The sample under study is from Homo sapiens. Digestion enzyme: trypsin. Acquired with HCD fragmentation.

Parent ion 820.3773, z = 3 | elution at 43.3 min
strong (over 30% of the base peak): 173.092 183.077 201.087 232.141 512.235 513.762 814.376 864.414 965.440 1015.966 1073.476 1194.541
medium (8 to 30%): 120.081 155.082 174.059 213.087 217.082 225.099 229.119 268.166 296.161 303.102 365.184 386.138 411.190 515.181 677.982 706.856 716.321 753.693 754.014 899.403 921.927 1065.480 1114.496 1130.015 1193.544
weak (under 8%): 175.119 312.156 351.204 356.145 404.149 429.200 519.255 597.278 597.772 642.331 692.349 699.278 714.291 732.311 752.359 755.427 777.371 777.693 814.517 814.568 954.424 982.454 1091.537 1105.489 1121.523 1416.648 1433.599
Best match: EALDTSDWEEKEFGFRGTEGR (confidence 99%)
Elemental formula: C106H155N29O39 | Calculated mass: 2458.1037 Da | Precursor error: +2.6 ppm | Matched intensity: 65% | Cleavages seen: 12 of 20 | Source protein: Adrenocortical dysplasia protein homolog (ACD, Q96AP0) | Taxon: Homo sapiens | Observed mass: 2458.110 Da
Assigned peaks:
mz,ion
120.081,Imm-F
173.092,a2
175.119,y1
183.077,b2-H2O
201.087,b2
217.082,DT internal
229.119,LD internal
232.141,y2
296.161,b3-H2O
411.190,b4-H2O
429.200,b4
512.235,b5-H2O
513.762,y9²⁺
519.255,y5
642.331,y11²⁺
706.856,y12²⁺
714.291,b7-H2O
732.311,b7
814.376,parent-H2O³⁺
864.414,y14²⁺
921.927,y15²⁺
965.440,y16²⁺
1015.966,y17²⁺
1073.476,y18²⁺
1105.489,b19-H2O²⁺
1114.496,b19²⁺
1121.523,y19-NH3²⁺
1130.015,y19²⁺
1433.599,b12